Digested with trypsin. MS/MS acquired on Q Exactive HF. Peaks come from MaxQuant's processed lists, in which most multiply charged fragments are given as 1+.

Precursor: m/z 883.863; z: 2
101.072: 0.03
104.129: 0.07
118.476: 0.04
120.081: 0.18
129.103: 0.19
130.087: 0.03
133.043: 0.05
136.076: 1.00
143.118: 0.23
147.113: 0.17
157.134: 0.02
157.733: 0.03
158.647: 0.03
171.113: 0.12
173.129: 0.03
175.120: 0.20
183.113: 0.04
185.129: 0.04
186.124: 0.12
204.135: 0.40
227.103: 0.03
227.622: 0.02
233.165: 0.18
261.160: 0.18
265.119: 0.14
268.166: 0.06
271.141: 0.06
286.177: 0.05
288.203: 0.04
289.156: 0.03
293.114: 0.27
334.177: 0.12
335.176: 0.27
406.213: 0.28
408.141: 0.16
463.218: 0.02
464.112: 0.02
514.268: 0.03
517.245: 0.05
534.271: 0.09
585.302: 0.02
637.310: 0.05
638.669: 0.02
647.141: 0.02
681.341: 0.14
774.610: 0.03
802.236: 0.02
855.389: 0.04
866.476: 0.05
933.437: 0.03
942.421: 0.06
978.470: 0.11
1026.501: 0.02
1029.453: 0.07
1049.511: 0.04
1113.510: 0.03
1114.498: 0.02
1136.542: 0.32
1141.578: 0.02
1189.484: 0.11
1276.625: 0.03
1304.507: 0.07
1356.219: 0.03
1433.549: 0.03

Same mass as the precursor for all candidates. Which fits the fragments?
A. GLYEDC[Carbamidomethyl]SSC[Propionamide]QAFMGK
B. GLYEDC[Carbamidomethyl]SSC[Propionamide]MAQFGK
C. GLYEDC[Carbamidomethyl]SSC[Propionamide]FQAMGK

The answer is C, GLYEDC[Carbamidomethyl]SSC[Propionamide]FQAMGK. In terms of matched b and y ions, the counts are 13 for A, 12 for B and 15 for C.

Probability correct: 90%
What each peak is: [(136.076, "Imm-Y"), (204.135, "y2+"), (406.213, "y4+"), (293.114, "internal YE"), (335.176, "y3+"), (143.118, "a2+"), (129.103, "y1-H2O+"), (120.081, "Imm-F"), (147.113, "y1+"), (408.141, "internal YED"), (681.341, "y6+"), (265.119, "internal YE-CO"), (171.113, "b2+"), (186.124, "y2-H2O+"), (334.177, "b3+"), (1189.484, "y10+"), (534.271, "y5+"), (1304.507, "y11+"), (1029.453, "y9+"), (942.421, "y8+"), (133.043, "Imm-C(cam)"), (517.245, "y5-NH3+"), (855.389, "y7+"), (101.072, "Imm-Q"), (130.087, "y1-NH3+"), (1433.549, "y12+"), (463.218, "b4+")]